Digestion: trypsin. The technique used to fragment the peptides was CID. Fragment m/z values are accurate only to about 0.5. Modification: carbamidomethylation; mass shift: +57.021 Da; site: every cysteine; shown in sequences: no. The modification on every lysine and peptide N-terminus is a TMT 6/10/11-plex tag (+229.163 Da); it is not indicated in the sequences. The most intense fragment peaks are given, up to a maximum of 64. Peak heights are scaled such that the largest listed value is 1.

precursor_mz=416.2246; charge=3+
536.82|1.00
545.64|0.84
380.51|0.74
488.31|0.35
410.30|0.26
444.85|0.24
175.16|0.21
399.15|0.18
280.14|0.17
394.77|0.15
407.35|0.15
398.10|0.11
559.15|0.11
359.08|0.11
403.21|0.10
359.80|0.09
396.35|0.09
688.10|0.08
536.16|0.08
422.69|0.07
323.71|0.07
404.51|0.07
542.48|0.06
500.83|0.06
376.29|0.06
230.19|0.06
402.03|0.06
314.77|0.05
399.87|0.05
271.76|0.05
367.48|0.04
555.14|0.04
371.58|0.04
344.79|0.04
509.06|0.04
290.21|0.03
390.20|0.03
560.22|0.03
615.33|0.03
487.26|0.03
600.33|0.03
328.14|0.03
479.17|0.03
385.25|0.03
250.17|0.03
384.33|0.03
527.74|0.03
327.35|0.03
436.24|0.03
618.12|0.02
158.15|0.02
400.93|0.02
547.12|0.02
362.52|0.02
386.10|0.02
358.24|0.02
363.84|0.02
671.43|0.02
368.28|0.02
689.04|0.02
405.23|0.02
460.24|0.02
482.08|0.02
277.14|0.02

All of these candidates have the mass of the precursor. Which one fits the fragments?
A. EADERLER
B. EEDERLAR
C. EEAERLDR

Answer: C
Matching b and y ions: 5 for A, 7 for B and 14 for C.

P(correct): 0.99
Peak annotations:
175.16,y_1+
280.14,y_4++
359.08,b_1+
380.51,y_6++
403.21,y_3+
410.30,p-H2O+++
444.85,y_7++
488.31,b_2+
536.82,b_7++
559.15,b_3+ or y_4+